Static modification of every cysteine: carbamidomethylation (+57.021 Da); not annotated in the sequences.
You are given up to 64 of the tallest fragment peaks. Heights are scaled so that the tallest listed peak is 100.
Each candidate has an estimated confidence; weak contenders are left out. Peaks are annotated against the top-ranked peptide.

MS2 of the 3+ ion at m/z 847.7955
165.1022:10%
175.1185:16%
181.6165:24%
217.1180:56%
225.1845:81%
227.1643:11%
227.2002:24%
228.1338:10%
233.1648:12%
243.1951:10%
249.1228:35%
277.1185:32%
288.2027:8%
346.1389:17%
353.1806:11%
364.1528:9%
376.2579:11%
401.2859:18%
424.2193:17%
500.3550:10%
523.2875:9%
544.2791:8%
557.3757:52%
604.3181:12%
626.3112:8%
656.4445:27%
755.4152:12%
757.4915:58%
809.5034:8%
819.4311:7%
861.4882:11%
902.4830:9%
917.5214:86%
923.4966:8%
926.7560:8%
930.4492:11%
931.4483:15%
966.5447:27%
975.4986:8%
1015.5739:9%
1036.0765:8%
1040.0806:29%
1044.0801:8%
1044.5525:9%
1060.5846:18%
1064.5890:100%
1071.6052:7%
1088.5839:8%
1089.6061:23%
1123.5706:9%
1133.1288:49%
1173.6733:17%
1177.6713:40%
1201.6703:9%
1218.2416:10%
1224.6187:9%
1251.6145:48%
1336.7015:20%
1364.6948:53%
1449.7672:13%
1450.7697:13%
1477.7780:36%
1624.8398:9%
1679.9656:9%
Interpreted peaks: 175.1185 = y1, 249.1228 = a2, 277.1185 = b2, 288.2027 = y2, 346.1389 = b3-18, 364.1528 = b3, 401.2859 = y3, 500.3550 = y4, 557.3757 = y5, 626.3112 = b11^2, 656.4445 = y6, 757.4915 = y7, 917.5214 = y8, 966.5447 = y17^2, 1040.0806 = y18^2, 1064.5890 = y9, 1089.6061 = y19^2, 1133.1288 = y20^2, 1177.6713 = y10, 1251.6145 = b11, 1336.7015 = a12, 1364.6948 = b12, 1477.7780 = b13, 1624.8398 = b14
Proposed peptide: FESVFPRPYGAILFCTVGVLLR
P(correct): 0.99
Also possible: none close
Formula: C121H185N29O29S
Theoretical neutral mass: 2540.3614 Da
Precursor mass error: +1.3 ppm
Intensity explained: 59%
Bonds covered: 15 of 21
Species: Drosophila melanogaster
Neutral mass: 2540.365 Da

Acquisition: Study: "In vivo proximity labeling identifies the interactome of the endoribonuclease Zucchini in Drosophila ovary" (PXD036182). Sample organism: Drosophila melanogaster. The proteins had been digested by trypsin. MS2 spectra: HCD, acquired on Orbitrap Eclipse.